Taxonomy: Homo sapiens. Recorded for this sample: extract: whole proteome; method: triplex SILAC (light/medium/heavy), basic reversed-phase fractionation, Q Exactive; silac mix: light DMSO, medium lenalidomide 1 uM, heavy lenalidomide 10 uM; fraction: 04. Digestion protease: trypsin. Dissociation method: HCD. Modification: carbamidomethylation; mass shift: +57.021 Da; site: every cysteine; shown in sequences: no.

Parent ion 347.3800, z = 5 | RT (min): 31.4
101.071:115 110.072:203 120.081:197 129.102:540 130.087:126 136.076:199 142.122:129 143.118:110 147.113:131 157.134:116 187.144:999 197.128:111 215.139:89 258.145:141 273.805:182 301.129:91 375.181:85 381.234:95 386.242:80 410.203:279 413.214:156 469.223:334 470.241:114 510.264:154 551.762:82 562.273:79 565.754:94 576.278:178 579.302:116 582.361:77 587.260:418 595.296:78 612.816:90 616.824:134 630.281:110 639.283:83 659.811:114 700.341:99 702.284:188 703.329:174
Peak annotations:
imm(H): 110.072
y1-H2O: 129.102
y1-NH3: 130.087
imm(Y): 136.076
y1: 147.113
a2: 187.144
b2-H2O: 197.128
b2: 215.139
y2-H2O: 258.145
y6+++: 273.805
int YH: 301.129
int SMR: 375.181
y6++: 410.203
y3: 413.214
y11+++: 469.223
y4: 576.278
b10++: 579.302
y10++: 659.811
y11++: 703.329
Sequence: LTLSMRPDDKYHEK
Confidence: confident, 99%
Modifications: none | Elemental formula: C75H121N21O24S | Explained intensity: 62% | Cleavages seen: 7 of 13 | Source protein: Presequence protease, mitochondrial (PITRM1, Q5JRX3) | Protein positions: 500-513 | Species: Homo sapiens | Neutral mass: 1731.864 Da | Residues the ladder does not order: L1-T2, M5-D8, D9-K10, H12-E13